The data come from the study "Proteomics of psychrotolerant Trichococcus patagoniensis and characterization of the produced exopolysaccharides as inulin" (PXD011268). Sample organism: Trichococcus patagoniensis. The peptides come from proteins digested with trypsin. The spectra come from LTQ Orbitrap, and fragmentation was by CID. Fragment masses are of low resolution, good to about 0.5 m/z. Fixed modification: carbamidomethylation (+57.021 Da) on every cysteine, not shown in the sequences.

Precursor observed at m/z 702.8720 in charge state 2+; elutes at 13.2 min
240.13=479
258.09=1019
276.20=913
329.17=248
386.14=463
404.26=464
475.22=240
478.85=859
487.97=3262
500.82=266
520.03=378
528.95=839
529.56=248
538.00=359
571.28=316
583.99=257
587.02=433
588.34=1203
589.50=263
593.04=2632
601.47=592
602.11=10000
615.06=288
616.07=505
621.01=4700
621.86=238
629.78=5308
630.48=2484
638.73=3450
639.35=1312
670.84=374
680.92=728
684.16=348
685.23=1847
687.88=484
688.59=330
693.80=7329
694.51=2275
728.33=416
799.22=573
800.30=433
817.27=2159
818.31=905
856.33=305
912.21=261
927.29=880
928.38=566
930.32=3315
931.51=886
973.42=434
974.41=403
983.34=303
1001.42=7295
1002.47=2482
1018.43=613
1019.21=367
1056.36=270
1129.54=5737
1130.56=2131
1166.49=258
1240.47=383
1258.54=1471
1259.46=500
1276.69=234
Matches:
1. SDLDRTELAKEK, 0.99
Mods: none
Theoretical neutral mass: 1403.7256 Da
Mass error: +2.7 ppm
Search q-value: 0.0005
Neutral mass: 1403.729 Da
Residues whose order the peaks leave open: S1-D2, L3-D4, R5-E7
Fragment assignments: {"y2-H2O": 258.09, "y2": 276.20, "y3-H2O": 386.14, "y3": 404.26, "y4": 475.22, "y8-H2O++": 478.85, "y8++": 487.97, "y5-NH3": 571.28, "y5": 588.34, "y5 isotope": 589.50, "y10-H2O++": 593.04, "y10++": 602.11, "b11++": 629.78, "prec-H2O++": 693.80, "b7-H2O": 799.22, "b7": 817.27, "b8": 930.32, "b8 isotope": 931.51, "a9": 973.42, "b9-H2O": 983.34, "b9": 1001.42, "b9 isotope": 1002.47, "b10": 1129.54, "b10 isotope": 1130.56, "b11-H2O": 1240.47, "b11": 1258.54, "b11 isotope": 1259.46}